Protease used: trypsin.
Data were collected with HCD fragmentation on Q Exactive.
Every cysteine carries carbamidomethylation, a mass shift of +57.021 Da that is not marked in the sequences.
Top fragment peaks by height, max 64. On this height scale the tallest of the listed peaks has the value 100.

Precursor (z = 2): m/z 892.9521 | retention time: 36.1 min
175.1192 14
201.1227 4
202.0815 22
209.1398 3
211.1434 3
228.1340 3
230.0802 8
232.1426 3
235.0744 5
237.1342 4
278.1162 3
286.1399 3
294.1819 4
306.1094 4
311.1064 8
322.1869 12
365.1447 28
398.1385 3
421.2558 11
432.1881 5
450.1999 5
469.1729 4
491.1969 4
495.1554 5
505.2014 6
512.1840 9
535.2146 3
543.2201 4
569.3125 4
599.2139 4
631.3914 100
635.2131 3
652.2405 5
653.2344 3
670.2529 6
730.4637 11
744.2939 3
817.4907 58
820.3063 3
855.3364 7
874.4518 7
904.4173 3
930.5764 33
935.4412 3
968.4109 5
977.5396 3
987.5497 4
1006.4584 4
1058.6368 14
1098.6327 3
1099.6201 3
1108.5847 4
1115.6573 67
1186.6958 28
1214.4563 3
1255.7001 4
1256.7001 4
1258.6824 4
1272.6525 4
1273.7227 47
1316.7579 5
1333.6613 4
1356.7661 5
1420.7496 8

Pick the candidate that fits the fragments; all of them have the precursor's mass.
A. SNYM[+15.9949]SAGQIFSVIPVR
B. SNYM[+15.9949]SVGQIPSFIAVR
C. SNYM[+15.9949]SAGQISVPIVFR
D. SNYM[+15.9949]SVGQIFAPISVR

C.

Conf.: 0.99
Ion assignments: 175.1192 y1, 201.1227 internal-IS, 202.0815 b2, 211.1434 internal-PI, 235.0744 internal-M[+15.9949]S, 278.1162 internal-NY, 306.1094 internal-M[+15.9949]SA, 311.1064 internal-YM[+15.9949], 322.1869 y2, 365.1447 b3, 398.1385 internal-YM[+15.9949]S, 421.2558 y3, 469.1729 internal-YM[+15.9949]SA, 495.1554 b4-NH3, 512.1840 b4, 535.2146 b5-CH4SO, 599.2139 b5, 631.3914 y5, 652.2405 b6-H2O, 670.2529 b6, 730.4637 y6, 817.4907 y7, 855.3364 b8, 904.4173 b9-CH4SO, 930.5764 y8, 968.4109 b9, 1058.6368 y9, 1098.6327 y10-NH3, 1115.6573 y10, 1186.6958 y11, 1255.7001 y12-H2O, 1256.7001 y12-NH3, 1273.7227 y12, 1356.7661 y13-CH4SO, 1420.7496 y13